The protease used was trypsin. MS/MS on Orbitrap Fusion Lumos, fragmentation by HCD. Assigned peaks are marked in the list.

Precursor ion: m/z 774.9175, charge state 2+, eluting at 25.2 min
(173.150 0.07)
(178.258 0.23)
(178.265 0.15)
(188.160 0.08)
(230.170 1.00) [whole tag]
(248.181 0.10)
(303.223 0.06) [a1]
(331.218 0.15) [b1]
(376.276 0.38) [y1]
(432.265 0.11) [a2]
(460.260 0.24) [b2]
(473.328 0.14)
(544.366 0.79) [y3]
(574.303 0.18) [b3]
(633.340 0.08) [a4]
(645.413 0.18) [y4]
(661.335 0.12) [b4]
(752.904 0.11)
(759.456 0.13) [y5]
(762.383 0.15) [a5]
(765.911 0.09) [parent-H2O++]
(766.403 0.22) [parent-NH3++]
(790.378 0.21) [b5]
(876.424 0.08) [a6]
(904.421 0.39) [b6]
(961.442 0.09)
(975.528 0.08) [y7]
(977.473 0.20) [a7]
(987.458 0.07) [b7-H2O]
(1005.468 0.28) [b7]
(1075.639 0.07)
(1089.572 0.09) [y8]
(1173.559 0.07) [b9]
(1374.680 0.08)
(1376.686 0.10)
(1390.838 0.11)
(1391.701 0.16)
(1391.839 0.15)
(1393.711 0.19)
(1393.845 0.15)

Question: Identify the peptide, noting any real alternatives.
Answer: [+229.1629]-TENSENTPAK[+229.1629]
Match probability: 99%

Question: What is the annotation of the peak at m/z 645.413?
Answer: The peak at m/z 645.413 belongs to y4, i.e. the last 4 residues (TPAK), charge 1+.

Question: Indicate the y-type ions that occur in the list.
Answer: y1, y3, y4, y5, y7 and y8.